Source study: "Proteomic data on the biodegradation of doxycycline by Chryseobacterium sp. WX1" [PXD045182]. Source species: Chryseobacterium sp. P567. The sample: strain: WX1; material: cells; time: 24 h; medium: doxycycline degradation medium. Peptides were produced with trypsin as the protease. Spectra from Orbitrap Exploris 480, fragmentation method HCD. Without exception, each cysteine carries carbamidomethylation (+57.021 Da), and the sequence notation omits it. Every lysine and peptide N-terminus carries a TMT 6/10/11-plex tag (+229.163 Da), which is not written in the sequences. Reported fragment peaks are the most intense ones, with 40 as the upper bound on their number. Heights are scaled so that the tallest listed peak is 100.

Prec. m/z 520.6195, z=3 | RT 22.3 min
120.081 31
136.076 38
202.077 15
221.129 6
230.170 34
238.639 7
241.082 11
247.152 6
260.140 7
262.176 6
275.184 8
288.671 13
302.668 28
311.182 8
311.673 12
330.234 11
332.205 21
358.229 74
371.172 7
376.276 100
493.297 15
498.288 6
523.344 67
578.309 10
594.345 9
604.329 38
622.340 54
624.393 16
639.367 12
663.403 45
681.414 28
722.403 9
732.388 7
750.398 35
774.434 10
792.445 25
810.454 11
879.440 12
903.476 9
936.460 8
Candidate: QYTQEGTFK, 99%
Elemental formula: C65[13C]8H112N14[15N]2O21; Theoretical neutral mass: 1558.8397 Da; Precursor error: -1.9 ppm; Explained intensity: 80%; Bond coverage: 7 of 8; Measured neutral mass: 1558.837 Da; Residues the ladder does not order: Y2-T3
Ion assignments:
376.276	y1
523.344	y2
262.176	y2^2
624.393	y3
681.414	y4
810.454	y5
358.229	b1
622.340	b3
750.398	b4
879.440	b5
936.460	b6
663.403	y4-H2O
332.205	y4-H2O^2
792.445	y5-H2O
604.329	b3-H2O
732.388	b4-H2O
330.234	a1
493.297	a2
594.345	a3
722.403	a4
120.081	imm(F)
136.076	imm(Y)
230.170	cleaved tag